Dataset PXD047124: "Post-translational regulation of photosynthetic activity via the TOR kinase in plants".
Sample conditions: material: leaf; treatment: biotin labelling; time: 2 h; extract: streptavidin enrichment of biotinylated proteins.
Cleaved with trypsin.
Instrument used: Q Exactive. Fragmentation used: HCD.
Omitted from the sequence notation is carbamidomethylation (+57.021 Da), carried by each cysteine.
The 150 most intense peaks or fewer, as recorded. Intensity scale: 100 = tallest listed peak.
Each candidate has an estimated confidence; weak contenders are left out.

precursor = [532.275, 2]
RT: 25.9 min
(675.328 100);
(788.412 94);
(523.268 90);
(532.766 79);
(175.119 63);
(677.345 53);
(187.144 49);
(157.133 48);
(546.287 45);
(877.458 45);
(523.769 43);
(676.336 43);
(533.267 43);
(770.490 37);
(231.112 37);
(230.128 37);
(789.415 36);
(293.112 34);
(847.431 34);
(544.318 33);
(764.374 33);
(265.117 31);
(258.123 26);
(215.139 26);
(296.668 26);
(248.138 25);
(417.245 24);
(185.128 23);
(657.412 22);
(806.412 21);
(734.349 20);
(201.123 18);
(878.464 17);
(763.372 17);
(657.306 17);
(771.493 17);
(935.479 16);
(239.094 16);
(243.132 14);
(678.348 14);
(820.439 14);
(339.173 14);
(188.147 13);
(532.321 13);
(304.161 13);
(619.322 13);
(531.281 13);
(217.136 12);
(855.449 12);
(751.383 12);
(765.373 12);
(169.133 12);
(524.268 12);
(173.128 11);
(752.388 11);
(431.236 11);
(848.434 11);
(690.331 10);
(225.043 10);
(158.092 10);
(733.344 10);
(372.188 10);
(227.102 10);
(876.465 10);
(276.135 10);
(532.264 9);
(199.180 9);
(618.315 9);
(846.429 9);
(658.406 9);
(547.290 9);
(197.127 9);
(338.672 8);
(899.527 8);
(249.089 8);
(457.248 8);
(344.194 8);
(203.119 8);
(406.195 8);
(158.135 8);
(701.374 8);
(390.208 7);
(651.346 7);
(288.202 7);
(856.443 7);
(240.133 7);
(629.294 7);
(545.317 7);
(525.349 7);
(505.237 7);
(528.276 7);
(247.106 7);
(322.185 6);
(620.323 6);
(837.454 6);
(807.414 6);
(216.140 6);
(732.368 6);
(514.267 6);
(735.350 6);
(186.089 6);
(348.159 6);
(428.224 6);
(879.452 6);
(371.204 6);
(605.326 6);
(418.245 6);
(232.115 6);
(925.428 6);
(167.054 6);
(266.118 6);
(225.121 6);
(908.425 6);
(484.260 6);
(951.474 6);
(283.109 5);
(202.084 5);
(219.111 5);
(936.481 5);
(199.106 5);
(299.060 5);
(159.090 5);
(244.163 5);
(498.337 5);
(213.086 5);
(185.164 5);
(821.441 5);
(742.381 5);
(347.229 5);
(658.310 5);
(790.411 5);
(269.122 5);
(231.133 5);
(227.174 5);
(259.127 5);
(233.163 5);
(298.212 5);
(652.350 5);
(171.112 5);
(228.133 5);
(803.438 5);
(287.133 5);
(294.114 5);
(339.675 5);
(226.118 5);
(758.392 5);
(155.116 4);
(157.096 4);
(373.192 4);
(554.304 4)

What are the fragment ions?
- y1 +R, 175.119
- y2 +E, 304.161
- y3 +L, 417.245
- y4 +E, 546.287
- y5 +E, 675.328
- y6 +I, 788.412
- y7 +F, 935.479
- b2 +QF, 276.135
- y1-17, 158.092
- y2-17, 287.133
- y4-18, 528.276
- b2-18, 258.123
- b3-18, 371.204
- b3-17, 372.188
- b5-18, 629.294
- b6-18, 742.381
- a2, 248.138
- precursor-18^2+, 523.268
- b2-18 M+1, 259.127
- b3-17 M+1, 373.192
- y3 M+1, 418.245
- precursor-18^2+ M+1, 523.769
- precursor-18^2+ M+2, 524.268
- y4 M+1, 547.290
- y5 M+1, 676.336
- y6 M+1, 789.415
- y6 M+2, 790.411
- y7 M+1, 936.481

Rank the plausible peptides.
QFIEELER
Conf.: 99%
Probable co-eluting peptide: YELLLQQR (2+), giving b2 293.112, b3 406.195, y3 431.236, y4 544.318, y6 770.490, y7 899.527